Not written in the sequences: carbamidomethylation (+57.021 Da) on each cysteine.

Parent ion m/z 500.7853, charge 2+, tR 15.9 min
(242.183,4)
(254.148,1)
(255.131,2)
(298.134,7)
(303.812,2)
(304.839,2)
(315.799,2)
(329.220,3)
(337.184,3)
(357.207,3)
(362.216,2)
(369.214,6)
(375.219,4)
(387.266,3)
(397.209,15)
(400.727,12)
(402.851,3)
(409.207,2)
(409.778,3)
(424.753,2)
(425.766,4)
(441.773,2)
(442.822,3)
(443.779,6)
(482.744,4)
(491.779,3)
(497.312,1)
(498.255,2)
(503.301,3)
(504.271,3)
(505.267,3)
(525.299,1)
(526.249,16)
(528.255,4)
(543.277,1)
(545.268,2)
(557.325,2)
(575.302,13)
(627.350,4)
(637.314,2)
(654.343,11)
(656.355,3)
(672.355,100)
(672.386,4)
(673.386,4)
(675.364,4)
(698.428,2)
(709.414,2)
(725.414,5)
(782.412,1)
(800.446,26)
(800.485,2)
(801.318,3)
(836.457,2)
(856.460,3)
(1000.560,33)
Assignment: SLKPAEVEK
Certainty: very strong
Other candidates: -
Chemical formula: C44H77N11O15
Calculated mass: 999.5601 Da
Explained intensity: 68%
Organism: Caulobacter vibrioides
Observed mass: 999.556 Da
Matched peaks: {"329.220": "b3", "357.207": "y3-H2O", "375.219": "y3", "397.209": "internal-PAEV", "400.727": "y7^2+", "491.779": "parent-H2O^2+", "497.312": "b5", "504.271": "y4", "526.249": "internal-PAEVE", "575.302": "y5", "654.343": "y6-H2O", "672.355": "y6", "725.414": "b7", "800.446": "y7", "836.457": "b8-H2O", "1000.560": "parent"}

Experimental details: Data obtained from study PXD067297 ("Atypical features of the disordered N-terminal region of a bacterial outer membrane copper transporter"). Organism: Caulobacter vibrioides NA1000. Sample details: strain: NA1000; medium: PYE. Peptides were generated by digestion with trypsin. These spectra were measured on timsTOF Pro.